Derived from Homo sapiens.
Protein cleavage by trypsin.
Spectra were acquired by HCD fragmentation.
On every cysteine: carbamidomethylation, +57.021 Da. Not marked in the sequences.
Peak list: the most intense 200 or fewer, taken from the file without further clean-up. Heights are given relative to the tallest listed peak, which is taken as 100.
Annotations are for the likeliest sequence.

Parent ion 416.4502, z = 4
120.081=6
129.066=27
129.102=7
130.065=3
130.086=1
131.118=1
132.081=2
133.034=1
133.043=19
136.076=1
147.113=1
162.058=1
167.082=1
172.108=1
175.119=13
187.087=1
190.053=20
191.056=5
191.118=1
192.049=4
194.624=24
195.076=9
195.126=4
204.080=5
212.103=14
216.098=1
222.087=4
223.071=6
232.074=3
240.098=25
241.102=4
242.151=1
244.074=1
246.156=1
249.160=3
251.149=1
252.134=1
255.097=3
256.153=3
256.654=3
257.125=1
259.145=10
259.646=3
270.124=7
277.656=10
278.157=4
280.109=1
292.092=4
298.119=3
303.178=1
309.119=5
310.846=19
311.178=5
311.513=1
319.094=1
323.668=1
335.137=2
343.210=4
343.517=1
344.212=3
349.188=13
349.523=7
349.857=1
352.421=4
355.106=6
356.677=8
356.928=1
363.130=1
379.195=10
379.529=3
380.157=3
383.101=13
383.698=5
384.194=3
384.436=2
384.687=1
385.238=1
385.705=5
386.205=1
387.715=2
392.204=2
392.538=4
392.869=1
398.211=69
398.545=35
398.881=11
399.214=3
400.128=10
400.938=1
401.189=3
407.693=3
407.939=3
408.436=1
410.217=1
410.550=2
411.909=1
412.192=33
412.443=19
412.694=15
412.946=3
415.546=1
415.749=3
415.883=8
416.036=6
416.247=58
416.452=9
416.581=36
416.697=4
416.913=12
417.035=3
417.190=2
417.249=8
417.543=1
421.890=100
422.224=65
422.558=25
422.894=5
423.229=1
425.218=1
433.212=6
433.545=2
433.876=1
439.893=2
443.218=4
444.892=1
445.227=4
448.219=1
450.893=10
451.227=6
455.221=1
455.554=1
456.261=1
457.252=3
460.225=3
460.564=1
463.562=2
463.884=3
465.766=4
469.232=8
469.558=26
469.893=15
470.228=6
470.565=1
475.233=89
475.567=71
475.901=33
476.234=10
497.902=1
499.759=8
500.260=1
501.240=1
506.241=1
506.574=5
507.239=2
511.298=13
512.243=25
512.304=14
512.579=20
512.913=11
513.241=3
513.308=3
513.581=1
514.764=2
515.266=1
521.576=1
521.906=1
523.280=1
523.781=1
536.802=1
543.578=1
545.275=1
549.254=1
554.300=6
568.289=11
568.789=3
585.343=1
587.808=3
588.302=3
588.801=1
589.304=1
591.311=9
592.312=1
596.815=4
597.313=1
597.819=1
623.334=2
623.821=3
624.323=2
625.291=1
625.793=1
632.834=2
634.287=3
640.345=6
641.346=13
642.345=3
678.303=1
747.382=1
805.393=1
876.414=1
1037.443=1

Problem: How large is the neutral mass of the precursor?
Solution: 1661.772 Da; that is (m/z − 1.00728) times 4.

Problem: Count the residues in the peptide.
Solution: Length: 13 residues.

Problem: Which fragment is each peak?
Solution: 120.081 [imm(F)] | 130.086 [y3^3+] | 133.043 [imm(C(cam))] | 175.119 [y1] | 194.624 [y3^2+] | 195.126 [y3^2+ iso1] | 204.080 [internal-CA-28] | 212.103 [a2] | 222.087 [b2-18] | 223.071 [b2-17] | 232.074 [internal-CA] | 240.098 [b2] | 241.102 [b2 iso1] | 259.145 [y4^2+] | 259.646 [y4^2+ iso1] | 310.846 [y7^3+] | 311.178 [y7^3+ iso1] | 311.513 [y7^3+ iso2] | 323.668 [y5^2+] | 349.188 [y8^3+] | 349.523 [y8^3+ iso1] | 349.857 [y8^3+ iso2] | 356.677 [y11^4+] | 356.928 [y11^4+ iso1] | 383.101 [b3-17] | 387.715 [y6^2+] | 398.211 [y9^3+] | 398.545 [y9^3+ iso1] | 398.881 [y9^3+ iso2] | 399.214 [y9^3+ iso3] | 400.128 [b3] | 412.192 [precursor-17^4+] | 412.443 [precursor-17^4+ iso1] | 412.694 [precursor-17^4+ iso2] | 412.946 [precursor-17^4+ iso3] | 416.452 [precursor^4+] | 421.890 [y10^3+] | 422.224 [y10^3+ iso1] | 422.558 [y10^3+ iso2] | 422.894 [y10^3+ iso3] | 457.252 [y7-17^2+] | 465.766 [y7^2+] | 475.233 [y11^3+] | 475.567 [y11^3+ iso1] | 475.901 [y11^3+ iso2] | 476.234 [y11^3+ iso3] | 514.764 [y8-17^2+] | 515.266 [y8-17^2+ iso1] | 523.280 [y8^2+] | 523.781 [y8^2+ iso1] | 587.808 [y9-18^2+] | 588.302 [y9-17^2+] | 588.801 [y9-17^2+ iso1] | 589.304 [y9-17^2+ iso2] | 596.815 [y9^2+] | 597.313 [y9^2+ iso1] | 597.819 [y9^2+ iso2] | 623.821 [y10-17^2+] | 624.323 [y10-17^2+ iso1]

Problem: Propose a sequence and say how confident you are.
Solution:
  [Gln->pyro-Glu]-QQCAFDRKEEGRR - 0.99